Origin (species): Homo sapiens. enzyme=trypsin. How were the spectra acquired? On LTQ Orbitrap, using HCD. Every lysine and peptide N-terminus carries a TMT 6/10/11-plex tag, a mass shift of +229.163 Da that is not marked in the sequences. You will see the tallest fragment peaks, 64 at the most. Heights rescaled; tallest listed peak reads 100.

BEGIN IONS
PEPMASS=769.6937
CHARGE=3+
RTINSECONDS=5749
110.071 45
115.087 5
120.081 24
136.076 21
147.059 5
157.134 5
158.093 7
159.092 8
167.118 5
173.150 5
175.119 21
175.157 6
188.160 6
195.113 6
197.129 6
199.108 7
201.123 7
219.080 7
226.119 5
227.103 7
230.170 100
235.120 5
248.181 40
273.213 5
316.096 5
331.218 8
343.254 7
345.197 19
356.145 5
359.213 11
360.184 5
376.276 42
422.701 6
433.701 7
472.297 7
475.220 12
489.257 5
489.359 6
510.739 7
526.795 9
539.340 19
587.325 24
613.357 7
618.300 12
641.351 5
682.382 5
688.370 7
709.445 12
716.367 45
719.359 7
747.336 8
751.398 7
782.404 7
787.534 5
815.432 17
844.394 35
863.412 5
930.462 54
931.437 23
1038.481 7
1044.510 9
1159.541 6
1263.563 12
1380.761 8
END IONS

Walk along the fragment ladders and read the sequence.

Precursor m/z 769.6937 at 3+ works out to 2306.059 Da neutral mass.

The y ladder begins at 19.018 (water plus a proton) and is read from the C-terminus:
y1 175.119: +156.101 = R
y3 489.257: +314.138 = a gap, perhaps Q + W
y4 618.300: +129.043 = E
y5 747.336: +129.036 = E
y6 844.394: +97.058 = P
y8 1044.510: +200.116 = a gap, perhaps L/I + S, or T + V
y9 1159.541: +115.031 = D
Last y ion to MH+: 1147.53 = a gap that this step does not resolve

b ladder, read from the N-terminal end, beginning with a proton (1.007):
b1 359.213: +358.206 = E with the terminal +229.16
b2 472.297: +113.084 = L/I
b3 587.325: +115.028 = D
b4 716.367: +129.042 = E
b5 815.432: +99.065 = V
b6 930.462: +115.030 = D
b ion 1263.563: +333.101 = a gap, perhaps M(+15.99) + W

b 930.462 plus y 1159.541 differs from the neutral mass plus two protons by 218.07 = a gap, perhaps A + M(+15.99), or M + S

Partial sequence: ELDEVD<218.07>D<200.116>PEE<314.138>R. Read L as L or I.

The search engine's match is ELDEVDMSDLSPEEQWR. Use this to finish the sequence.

218.07 = MS (calculated 218.073)
200.116 = LS (calculated 200.116)
314.138 = QW (calculated 314.138)
Whole peptide: calculated 2306.058 Da, measured 2306.059.

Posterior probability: 99%
Fragment assignments: y1 = 175.119, y3 = 489.257, y4 = 618.300, y5 = 747.336, y6 = 844.394, y6^2+ = 422.701, y8 = 1044.510, y9 = 1159.541, b1 = 359.213, b2 = 472.297, b3 = 587.325, b4 = 716.367, b5 = 815.432, b6 = 930.462, b9 = 1263.563, y1-17 = 158.093, a1 = 331.218, a4 = 688.370, PEE internal = 356.145, W immonium = 159.092, cleaved tag = 230.170